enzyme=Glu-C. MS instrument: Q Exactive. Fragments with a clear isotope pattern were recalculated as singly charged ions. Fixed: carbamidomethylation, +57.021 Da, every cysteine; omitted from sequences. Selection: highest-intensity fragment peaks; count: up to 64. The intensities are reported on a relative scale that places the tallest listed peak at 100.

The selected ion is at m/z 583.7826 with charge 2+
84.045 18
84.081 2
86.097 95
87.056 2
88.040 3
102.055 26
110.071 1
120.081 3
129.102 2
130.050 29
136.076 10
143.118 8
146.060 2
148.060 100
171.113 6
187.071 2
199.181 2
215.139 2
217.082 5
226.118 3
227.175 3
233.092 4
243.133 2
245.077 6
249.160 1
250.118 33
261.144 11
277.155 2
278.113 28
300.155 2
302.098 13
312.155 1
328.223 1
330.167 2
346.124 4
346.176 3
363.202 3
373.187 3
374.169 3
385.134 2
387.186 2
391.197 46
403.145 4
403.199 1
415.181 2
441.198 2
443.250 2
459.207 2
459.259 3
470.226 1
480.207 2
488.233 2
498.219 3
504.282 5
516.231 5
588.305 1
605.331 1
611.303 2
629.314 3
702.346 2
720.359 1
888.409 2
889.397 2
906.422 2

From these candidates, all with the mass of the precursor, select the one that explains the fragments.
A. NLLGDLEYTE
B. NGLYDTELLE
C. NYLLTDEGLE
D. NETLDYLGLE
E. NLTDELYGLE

Choose C, NYLLTDEGLE.

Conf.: confident
Assignments: y1 at 148.060, y2 at 261.144, b2 at 278.113, b3 at 391.197, b4 at 504.282, b5 at 605.331, b6 at 720.359, b8 at 906.422, y1-H2O at 130.050, y2-H2O at 243.133, y3-H2O at 300.155, b3-H2O at 373.187, b3-NH3 at 374.169, b5-NH3 at 588.305, b6-H2O at 702.346, b8-H2O at 888.409, b8-NH3 at 889.397, a1 at 87.056, a2 at 250.118, a3 at 363.202, int GL-CO at 143.118, int GL at 171.113, int EG at 187.071, int LL-CO at 199.181, int LT at 215.139, int TD at 217.082, int LL at 227.175, int DE at 245.077, int YL-CO at 249.160, int YL at 277.155, int DEG at 302.098, int LTD-H2O at 312.155, int LLT at 328.223, int LTD at 330.167, int TDE at 346.124, int TDEG at 403.145, int DEGL at 415.181, int LLTD at 443.250, int LTDE at 459.207, Imm-E-H2O at 84.045, Imm-L/I at 86.097, Imm-D at 88.040, Imm-E at 102.055, Imm-Y at 136.076